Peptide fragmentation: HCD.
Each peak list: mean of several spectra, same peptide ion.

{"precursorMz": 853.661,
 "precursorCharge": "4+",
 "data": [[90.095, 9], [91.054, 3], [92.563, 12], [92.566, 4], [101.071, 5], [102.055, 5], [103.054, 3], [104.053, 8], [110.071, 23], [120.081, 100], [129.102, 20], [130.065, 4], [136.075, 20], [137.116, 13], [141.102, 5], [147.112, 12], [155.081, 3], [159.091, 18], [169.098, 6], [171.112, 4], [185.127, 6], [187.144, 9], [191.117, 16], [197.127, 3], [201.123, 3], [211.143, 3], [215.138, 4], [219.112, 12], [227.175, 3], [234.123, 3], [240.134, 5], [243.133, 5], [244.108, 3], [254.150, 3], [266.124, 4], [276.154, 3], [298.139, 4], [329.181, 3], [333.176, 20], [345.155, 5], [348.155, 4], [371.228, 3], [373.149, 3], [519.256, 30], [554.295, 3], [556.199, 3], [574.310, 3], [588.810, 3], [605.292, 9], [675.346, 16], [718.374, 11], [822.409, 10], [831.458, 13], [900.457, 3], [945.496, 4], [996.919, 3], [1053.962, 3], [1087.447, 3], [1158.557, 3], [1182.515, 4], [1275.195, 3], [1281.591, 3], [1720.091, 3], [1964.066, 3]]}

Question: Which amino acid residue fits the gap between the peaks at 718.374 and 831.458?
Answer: The interval measures 113.084 and matches leucine or isoleucine (L/I), residue mass 113.084.

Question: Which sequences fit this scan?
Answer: FAEKELLNFTLLSDEDHQVCEQFGVWGEK
Estimated confidence: very strong, 99%
Not ruled out: -

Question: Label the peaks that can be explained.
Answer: 120.081 = imm. F, 519.256 = y4, 110.071 = imm. H, 333.176 = y3, 129.102 = y1-H2O, 159.091 = imm. W, 191.117 = a2, 675.346 = y6, 831.458 = b7, 219.112 = b2, 147.112 = y1, 718.374 = b6, 822.409 = y7, 605.292 = b5, 187.144 = int(TL-CO), 102.055 = imm. E, 243.133 = int(EL), 101.071 = imm. Q, 215.138 = int(TL), 945.496 = b8, 1182.515 = y10, 130.065 = y2-NH3²⁺, 348.155 = b3, 266.124 = int(HQ), 1281.591 = y11, 201.123 = int(LS), 276.154 = y2, 996.919 = y17²⁺, 329.181 = int(AEK), 244.108 = int(WG), 371.228 = int(KEL), 373.149 = int(WGE), 197.127 = int(TL-H2O), 227.175 = int(LL)

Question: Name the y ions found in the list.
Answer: y1, y2, y3, y4, y6, y7, y10, y11 and y17.

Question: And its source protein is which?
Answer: Peroxiredoxin Bcp (bcp, P0AE52), residues 81 to 109.